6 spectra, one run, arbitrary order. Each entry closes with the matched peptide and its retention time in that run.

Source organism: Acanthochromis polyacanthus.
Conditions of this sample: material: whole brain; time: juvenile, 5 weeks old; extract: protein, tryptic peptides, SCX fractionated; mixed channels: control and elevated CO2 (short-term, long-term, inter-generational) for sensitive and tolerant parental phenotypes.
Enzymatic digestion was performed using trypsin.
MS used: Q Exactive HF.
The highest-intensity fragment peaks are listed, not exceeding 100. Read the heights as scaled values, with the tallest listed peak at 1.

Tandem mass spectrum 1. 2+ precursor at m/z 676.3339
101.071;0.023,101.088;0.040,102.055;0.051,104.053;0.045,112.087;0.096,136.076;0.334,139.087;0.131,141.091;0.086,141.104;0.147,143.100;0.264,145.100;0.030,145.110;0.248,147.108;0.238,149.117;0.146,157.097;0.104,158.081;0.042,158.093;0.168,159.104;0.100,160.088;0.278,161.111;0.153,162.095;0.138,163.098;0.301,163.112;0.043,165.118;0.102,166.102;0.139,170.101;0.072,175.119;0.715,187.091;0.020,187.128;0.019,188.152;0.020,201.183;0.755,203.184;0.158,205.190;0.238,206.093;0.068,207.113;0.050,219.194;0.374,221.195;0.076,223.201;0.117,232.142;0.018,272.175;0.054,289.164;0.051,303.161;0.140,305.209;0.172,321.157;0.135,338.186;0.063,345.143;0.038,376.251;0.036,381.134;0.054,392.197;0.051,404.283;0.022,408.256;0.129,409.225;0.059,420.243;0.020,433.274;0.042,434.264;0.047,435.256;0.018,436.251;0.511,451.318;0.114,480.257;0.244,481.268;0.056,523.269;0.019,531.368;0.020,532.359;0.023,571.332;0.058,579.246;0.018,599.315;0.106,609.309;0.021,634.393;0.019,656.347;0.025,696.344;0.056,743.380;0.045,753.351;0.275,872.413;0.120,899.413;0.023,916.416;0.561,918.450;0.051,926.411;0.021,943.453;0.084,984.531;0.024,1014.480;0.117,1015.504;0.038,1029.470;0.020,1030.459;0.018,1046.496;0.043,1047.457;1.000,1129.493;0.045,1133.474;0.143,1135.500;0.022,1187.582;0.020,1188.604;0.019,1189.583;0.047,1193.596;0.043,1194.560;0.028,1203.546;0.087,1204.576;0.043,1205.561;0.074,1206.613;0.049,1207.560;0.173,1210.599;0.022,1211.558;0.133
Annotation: y1+ (175.119), y2+ (338.186), y3+ (409.225), y4+ (480.257), y5+ (609.309), y6+ (696.344), y7+ (753.351), y8+ (916.416), b1+ (436.251), b2+ (599.315), b3+ (656.347), b4+ (743.380), b5+ (872.413), b6+ (943.453), b7+ (1014.480), y1-NH3+ (158.093), y2-NH3+ (321.157), y3-NH3+ (392.197), a1+ (408.256), a2+ (571.332), int. GSEA (345.143), E immonium (102.055), M immonium (104.053), R-NH3 immonium (112.087), Y immonium (136.076)
Likeliest peptide: [iTRAQ8plex]-MYGSEAAYR (prob. 99%)
Recorded at 15.8 min

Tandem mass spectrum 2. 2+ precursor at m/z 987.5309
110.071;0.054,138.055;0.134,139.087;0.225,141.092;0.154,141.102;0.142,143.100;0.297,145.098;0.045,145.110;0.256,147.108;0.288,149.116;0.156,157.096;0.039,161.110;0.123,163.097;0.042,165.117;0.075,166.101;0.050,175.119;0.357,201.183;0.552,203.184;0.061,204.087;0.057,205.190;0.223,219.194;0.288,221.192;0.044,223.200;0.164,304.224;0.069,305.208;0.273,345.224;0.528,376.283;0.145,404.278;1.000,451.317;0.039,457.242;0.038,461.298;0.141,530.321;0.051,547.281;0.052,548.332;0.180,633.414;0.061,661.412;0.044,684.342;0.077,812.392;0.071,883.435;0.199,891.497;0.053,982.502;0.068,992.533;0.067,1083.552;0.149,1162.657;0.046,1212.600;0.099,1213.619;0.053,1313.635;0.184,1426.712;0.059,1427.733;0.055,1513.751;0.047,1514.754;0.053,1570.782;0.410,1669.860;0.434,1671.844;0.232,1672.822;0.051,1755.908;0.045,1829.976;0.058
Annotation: y1+ (175.119), y3+ (345.224), y5+ (547.281), y6+ (684.342), y7+ (812.392), y8+ (883.435), y9+ (982.502), y10+ (1083.552), y11+ (1212.600), y12+ (1313.635), y13+ (1426.712), y14+ (1513.751), y15+ (1570.782), b1+ (404.278), b2+ (461.298), b3+ (548.332), b4+ (661.412), b6+ (891.497), b9+ (1162.657), b3-H2O+ (530.321), a1+ (376.283), H immonium (110.071), y14+ isotope (1514.754)
Likeliest peptide: [iTRAQ8plex]-VGSLTETVAQHSDAVR (prob. 99%)
Recorded at 22.5 min

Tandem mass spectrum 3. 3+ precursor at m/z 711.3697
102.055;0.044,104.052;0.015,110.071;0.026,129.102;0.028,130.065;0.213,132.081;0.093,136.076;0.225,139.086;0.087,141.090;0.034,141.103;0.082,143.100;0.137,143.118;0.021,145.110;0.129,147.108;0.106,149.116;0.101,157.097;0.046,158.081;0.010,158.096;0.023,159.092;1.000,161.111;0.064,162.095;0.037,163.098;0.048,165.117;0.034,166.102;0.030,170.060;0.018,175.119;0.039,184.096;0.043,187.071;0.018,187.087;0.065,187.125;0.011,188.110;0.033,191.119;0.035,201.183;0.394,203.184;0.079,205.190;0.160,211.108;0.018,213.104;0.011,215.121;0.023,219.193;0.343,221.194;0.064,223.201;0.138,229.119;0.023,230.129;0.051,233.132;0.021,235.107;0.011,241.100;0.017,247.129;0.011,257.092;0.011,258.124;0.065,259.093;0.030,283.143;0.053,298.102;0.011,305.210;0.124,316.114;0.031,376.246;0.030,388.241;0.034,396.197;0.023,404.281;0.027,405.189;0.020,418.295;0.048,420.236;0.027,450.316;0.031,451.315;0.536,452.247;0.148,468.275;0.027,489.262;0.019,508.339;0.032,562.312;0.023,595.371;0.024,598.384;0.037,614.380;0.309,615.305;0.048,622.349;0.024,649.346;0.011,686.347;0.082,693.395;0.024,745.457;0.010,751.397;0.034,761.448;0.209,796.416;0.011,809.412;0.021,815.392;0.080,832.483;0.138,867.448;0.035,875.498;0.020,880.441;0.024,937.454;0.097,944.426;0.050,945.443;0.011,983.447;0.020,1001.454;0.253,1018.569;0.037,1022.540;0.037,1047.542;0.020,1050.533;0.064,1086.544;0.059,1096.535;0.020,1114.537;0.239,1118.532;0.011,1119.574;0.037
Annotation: y1+ (451.315), y2+ (614.380), y3+ (761.448), y4+ (832.483), y5+ (1018.569), b1+ (452.247), b2+ (615.305), b3+ (686.347), b4+ (815.392), b5+ (944.426), b6+ (1001.454), b7+ (1114.537), b3-CH4SO+ (622.349), b6-CH4SO+ (937.454), b6-H2O+ (983.447), b7-CH4SO+ (1050.533), b7-H2O+ (1096.535), a7+ (1086.544), int. EG (187.071), int. WA-CO (230.129), int. YA (235.107), int. WA (258.124), int. EE (259.093), int. EEG-H2O (298.102), int. EEG (316.114), int. WAF (405.189), E immonium (102.055), M immonium (104.052), Y immonium (136.076), W immonium (159.092), tag ion (305.210)
Likeliest peptide: [iTRAQ8plex]-M[Oxidation]YAEEGLWAFYK[iTRAQ8plex] (prob. 99%)
Recorded at 33.6 min

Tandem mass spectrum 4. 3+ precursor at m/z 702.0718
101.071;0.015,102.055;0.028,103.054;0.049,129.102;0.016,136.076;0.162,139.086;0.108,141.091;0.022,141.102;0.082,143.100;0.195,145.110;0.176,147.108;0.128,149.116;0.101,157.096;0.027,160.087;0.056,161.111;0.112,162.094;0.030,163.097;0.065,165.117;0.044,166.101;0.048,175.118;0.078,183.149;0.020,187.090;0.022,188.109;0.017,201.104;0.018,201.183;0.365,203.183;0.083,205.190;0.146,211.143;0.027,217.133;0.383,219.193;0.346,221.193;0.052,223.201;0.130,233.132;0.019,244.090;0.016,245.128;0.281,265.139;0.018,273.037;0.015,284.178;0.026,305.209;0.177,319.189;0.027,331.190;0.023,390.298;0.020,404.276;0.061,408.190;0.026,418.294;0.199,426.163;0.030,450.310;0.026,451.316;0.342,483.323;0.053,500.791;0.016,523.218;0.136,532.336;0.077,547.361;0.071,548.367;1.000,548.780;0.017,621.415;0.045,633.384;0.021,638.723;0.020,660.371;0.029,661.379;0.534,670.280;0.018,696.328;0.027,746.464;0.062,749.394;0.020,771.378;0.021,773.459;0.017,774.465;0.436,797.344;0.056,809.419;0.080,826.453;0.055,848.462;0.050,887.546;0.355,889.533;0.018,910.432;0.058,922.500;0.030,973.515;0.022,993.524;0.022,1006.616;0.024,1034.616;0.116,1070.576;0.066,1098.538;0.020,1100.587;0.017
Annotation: y1+ (451.316), y2+ (548.367), y4+ (826.453), y5+ (973.515), y6+ (1070.576), b1+ (418.294), b2+ (532.336), b3+ (661.379), b4+ (774.465), b5+ (887.546), b6+ (1034.616), a1+ (390.298), a3+ (633.384), a4+ (746.464), a6+ (1006.616), int. FP-CO (217.133), int. NE (244.090), int. FP (245.128), int. PFY (408.190), int. FYD (426.163), int. PFYD (523.218), E immonium (102.055), Y immonium (136.076), tag ion (305.209)
Likeliest peptide: [iTRAQ8plex]-LNEILFPFYDPK[iTRAQ8plex] (prob. 99%)
Recorded at 42.2 min

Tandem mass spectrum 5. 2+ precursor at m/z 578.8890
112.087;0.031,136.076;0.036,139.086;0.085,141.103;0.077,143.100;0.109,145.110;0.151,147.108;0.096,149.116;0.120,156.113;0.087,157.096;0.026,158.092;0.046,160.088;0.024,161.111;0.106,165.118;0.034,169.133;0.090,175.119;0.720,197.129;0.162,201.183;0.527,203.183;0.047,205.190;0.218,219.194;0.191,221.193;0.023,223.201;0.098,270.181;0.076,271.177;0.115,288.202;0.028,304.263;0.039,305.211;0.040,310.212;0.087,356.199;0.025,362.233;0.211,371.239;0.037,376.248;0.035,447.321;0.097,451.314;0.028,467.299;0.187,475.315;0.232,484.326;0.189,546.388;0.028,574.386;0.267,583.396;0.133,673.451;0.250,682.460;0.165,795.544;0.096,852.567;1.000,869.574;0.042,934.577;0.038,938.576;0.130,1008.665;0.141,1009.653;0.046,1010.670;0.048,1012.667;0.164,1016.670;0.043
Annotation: y1+ (175.119), y2+ (288.202), y4+ (484.326), y5+ (583.396), y6+ (682.460), y7+ (795.544), b1+ (362.233), b2+ (475.315), b3+ (574.386), b4+ (673.451), b6+ (869.574), y1-NH3+ (158.092), y2-NH3+ (271.177), y4-NH3+ (467.299), a2+ (447.321), a3+ (546.388), int. PVI (310.212), R-NH3 immonium (112.087), tag ion (305.211)
Likeliest peptide: [iTRAQ8plex]-GLVVPVIR (prob. 99%)
Recorded at 26.3 min

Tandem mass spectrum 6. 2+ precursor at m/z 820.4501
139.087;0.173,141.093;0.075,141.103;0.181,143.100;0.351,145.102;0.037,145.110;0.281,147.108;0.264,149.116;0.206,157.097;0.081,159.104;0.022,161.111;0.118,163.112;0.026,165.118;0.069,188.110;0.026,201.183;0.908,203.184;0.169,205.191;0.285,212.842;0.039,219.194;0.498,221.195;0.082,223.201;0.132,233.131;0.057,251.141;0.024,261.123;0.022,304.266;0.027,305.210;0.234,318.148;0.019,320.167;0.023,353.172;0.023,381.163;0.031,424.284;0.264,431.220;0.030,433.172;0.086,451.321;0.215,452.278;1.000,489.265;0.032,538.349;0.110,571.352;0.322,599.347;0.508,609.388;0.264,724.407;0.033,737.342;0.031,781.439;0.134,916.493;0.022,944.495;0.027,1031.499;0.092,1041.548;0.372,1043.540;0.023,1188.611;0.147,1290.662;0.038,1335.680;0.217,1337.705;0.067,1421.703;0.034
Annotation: y1+ (451.321), y2+ (538.349), y3+ (609.388), y4+ (724.407), y5+ (781.439), y6+ (944.495), y7+ (1041.548), y8+ (1188.611), b1+ (452.278), b2+ (599.347), b5+ (916.493), b6+ (1031.499), a1+ (424.284), a2+ (571.352), int. PY (261.123), int. PYGD (433.172), tag ion (305.210)
Likeliest peptide: [iTRAQ8plex]-FFPYGDASK[iTRAQ8plex] (prob. 99%)
Recorded at 25.7 min